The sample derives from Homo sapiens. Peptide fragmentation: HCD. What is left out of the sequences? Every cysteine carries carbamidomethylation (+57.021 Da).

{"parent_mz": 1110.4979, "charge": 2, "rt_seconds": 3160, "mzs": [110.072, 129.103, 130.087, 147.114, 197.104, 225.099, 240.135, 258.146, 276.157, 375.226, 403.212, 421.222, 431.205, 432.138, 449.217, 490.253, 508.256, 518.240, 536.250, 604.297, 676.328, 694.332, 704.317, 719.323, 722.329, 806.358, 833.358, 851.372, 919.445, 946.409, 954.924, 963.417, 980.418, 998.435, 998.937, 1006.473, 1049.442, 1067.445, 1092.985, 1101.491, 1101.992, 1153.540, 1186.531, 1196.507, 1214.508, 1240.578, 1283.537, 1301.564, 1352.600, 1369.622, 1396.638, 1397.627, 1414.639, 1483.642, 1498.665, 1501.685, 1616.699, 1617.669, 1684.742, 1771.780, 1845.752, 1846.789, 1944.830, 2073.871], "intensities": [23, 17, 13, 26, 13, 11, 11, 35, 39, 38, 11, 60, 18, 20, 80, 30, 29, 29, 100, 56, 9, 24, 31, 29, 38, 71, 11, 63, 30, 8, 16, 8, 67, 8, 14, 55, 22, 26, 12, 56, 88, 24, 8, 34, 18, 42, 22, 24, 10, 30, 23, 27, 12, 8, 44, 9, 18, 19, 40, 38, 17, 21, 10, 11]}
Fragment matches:
| m/z | ion |
|---|---|
| 147.114 | y1 |
| 276.157 | y2 |
| 375.226 | y3 |
| 490.253 | y4 |
| 604.297 | y5 |
| 719.323 | y6 |
| 806.358 | y7 |
| 919.445 | y8 |
| 1006.473 | y9 |
| 1153.540 | y10 |
| 1240.578 | y11 |
| 1369.622 | y12 |
| 1498.665 | y13 |
| 1684.742 | y14 |
| 1771.780 | y15 |
| 954.924 | y16 2+ |
| 998.435 | y17 2+ |
| 449.217 | b4 |
| 536.250 | b5 |
| 722.329 | b6 |
| 851.372 | b7 |
| 980.418 | b8 |
| 1067.445 | b9 |
| 1214.508 | b10 |
| 1301.564 | b11 |
| 1414.639 | b12 |
| 1501.685 | b13 |
| 1616.699 | b14 |
| 1845.752 | b16 |
| 1944.830 | b17 |
| 2073.871 | b18 |
| 129.103 | y1-H2O |
| 130.087 | y1-NH3 |
| 258.146 | y2-H2O |
| 1352.600 | y12-NH3 |
| 946.409 | y16-NH3 2+ |
| 431.205 | b4-H2O |
| 518.240 | b5-H2O |
| 704.317 | b6-H2O |
| 833.358 | b7-H2O |
| 1049.442 | b9-H2O |
| 1196.507 | b10-H2O |
| 1283.537 | b11-H2O |
| 1396.638 | b12-H2O |
| 1483.642 | b13-H2O |
| 421.222 | a4 |
| 508.256 | a5 |
| 694.332 | a6 |
| 1186.531 | a10 |
| 1101.491 | precursor-H2O 2+ |
| 1101.992 | precursor-NH3 2+ |
| 197.104 | internal SH-CO |
| 225.099 | internal SH |
| 432.138 | internal SDND |
| 110.072 | imm(H) |
| 998.937 | y17 2+ isotope |
Potential peptides:
  [Gln->pyro-Glu]-QISHSWEESFSLSDNDVEK | near certain, 99%
Mods: cyclisation to pyroglutamate on the N-terminus
Mass error: +7.1 ppm
Explained intensity: 94%
Species: Homo sapiens
Measured neutral mass: 2218.981 Da